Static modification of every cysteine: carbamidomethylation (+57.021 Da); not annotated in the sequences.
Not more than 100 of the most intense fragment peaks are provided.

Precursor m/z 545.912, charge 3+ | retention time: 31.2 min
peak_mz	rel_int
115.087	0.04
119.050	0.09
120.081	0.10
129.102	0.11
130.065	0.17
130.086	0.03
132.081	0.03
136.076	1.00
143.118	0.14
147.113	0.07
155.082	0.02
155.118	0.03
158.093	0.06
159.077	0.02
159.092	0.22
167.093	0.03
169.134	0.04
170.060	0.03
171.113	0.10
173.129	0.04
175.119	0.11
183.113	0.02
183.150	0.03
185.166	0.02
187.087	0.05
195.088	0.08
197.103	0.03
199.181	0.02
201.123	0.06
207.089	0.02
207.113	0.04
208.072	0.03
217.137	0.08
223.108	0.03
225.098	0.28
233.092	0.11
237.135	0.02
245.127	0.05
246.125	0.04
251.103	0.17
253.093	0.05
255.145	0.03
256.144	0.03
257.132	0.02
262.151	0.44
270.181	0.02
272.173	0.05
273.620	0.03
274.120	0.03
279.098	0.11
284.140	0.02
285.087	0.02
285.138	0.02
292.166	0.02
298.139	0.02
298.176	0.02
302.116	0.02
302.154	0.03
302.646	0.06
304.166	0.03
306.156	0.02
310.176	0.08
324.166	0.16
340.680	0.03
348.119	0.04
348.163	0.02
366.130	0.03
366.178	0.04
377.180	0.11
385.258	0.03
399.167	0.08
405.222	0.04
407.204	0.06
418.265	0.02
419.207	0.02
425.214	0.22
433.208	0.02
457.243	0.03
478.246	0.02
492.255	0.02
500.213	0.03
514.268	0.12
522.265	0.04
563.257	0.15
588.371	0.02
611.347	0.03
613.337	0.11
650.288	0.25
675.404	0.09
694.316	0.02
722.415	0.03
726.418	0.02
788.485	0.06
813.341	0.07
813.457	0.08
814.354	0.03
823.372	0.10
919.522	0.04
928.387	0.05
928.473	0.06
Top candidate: SHVTPWDYSWDSR, 99%
PTMs: none
Elemental formula: C74H98N20O23
Intensity explained: 57%
Bonds covered: 11 of 12
Source protein: Serine/threonine-protein phosphatase PGAM5, mitochondrial (A0A068Y3Q2)
Species: Echinococcus multilocularis
Neutral mass: 1634.714 Da
Order not shown by the fragments: S1-H2
Assignments: 136.076 = Imm-Y | 158.093 = y1-17 | 159.092 = Imm-W | 173.129 = internal VT-28 | 175.119 = y1 | 183.113 = internal VT-18 | 197.103 = a2 | 201.123 = internal VT | 207.089 = b2-18 | 223.108 = internal YS-28 | 225.098 = b2 | 233.092 = internal YS-18 | 237.135 = internal HV | 245.127 = y2-17 | 246.125 = internal SW-28 | 251.103 = internal YS | 256.144 = internal PW-28 | 262.151 = y2 | 273.620 = y4-17^2 | 274.120 = internal SW | 284.140 = internal PW | 298.176 = internal VTP | 302.116 = internal WD | 306.156 = b3-18 | 324.166 = b3 | 377.180 = y3 | 399.167 = internal PWD | 407.204 = b4-18 | 425.214 = b4 | 500.213 = internal TPWD | 522.265 = b5 | 563.257 = y4 | 650.288 = y5 | 823.372 = b7 | 928.387 = y7
Probably mixed in: YDSLVGFYK, charge 2, m/z 546.27; its peaks: 147.113 = y1 | 279.098 = b2 | 310.176 = y2 | 366.130 = b3 | 457.243 = y3 | 514.268 = y4 | 613.337 = y5 | 726.418 = y6 | 928.473 = y8

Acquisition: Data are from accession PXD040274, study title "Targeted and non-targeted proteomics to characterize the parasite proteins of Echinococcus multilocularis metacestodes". The sample was taken from Echinococcus multilocularis. The sample: material: metacestode vesicle tissue; method: nanoLC C18, Q Exactive, data-dependent label-free. The peptides result from digestion with trypsin. Fragmented by HCD.